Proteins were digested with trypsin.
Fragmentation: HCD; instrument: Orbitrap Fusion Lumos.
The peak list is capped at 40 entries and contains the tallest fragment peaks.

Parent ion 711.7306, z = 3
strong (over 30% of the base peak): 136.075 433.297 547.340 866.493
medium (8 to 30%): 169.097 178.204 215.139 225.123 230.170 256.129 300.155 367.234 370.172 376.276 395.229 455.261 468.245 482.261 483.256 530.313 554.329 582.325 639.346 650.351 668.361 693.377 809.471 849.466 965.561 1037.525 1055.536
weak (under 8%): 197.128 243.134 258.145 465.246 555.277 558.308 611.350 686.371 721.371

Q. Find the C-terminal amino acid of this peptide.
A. The residue is lysine (K).

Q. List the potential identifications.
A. ELGLSSVPASGGLVGVYNGK(+229.16) (secure, 99%)

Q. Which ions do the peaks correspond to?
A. immonium Y = 136.075, internal PA = 169.097, internal VP = 197.128, a2 = 215.139, b2-18 = 225.123, whole tag = 230.170, b2 = 243.134, internal PAS = 256.129, internal GLS = 258.145, b3 = 300.155, internal PASGG = 370.172, y1 = 376.276, b4-18 = 395.229, y2 = 433.297, b5-18 = 482.261, internal PASGGL = 483.256, y3-17 = 530.313, y3 = 547.340, b7-18 = 668.361, b7 = 686.371, y4-17 = 693.377, y5 = 809.471, y6-17 = 849.466, y6 = 866.493, y7 = 965.561, b12-18 = 1037.525, b12 = 1055.536

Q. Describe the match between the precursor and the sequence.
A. Against the calculated m/z of 711.7300, the error is +0.9 ppm.

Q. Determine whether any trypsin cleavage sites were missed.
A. None.

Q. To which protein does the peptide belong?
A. Prenylcysteine oxidase 1 (Pcyox1, Q9CQF9), residues 105 to 124.